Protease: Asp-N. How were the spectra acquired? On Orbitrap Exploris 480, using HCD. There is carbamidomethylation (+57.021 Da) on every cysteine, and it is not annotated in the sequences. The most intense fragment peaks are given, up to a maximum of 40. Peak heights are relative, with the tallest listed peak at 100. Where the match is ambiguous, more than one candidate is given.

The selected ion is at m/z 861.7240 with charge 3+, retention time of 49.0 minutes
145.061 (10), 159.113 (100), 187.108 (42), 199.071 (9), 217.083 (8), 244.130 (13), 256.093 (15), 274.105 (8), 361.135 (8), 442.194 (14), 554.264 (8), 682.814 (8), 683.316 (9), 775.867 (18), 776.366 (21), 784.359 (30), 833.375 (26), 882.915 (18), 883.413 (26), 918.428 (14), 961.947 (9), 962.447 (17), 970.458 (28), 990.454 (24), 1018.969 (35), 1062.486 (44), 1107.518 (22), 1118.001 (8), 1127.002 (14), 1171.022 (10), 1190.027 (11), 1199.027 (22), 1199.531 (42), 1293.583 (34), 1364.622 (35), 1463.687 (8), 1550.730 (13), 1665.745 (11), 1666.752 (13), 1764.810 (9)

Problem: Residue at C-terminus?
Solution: It is glycine (G).

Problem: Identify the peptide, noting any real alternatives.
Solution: SVGSESGGSAVDSVAGEHSVSGRSSAYG (99%)

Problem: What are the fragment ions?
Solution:
159.113: a2
1062.486: y23++
1199.531: y26++ isotope
187.108: b2
1364.622: y14
1018.969: y22++
1293.583: y13
784.359: y8
970.458: y10
883.413: y18++ isotope
833.375: y17++
990.454: y21++
1107.518: y11
1199.027: y26++
776.366: y16++ isotope
882.915: y18++
775.867: y16++
962.447: y20++ isotope
256.093: int(GSE-H2O)
1127.002: y24++
918.428: b11
442.194: b5-H2O
1550.730: y16
244.130: b3
1666.752: y17 isotope
1190.027: y26-H2O++
1665.745: y17
145.061: int(GS)
961.947: y20++
1764.810: y18
199.071: int(SE-H2O)
683.316: y14++ isotope
682.814: y14++
1118.001: y24-H2O++
217.083: int(SE)
274.105: int(GSE)
554.264: y11++
1463.687: y15
361.135: int(GSES)

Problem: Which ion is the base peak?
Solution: The m/z 159.113 peak is a2, meaning the first 2 residues (SV), charge 1+, minus CO.

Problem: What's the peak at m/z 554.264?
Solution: mz=554.264; ion=y11++; description=the last 11 residues (HSVSGRSSAYG), charge 2+

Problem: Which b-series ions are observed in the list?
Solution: b2, b3 and b11.

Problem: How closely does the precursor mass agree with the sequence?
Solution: Calc. m/z 861.7233, error +0.8 ppm.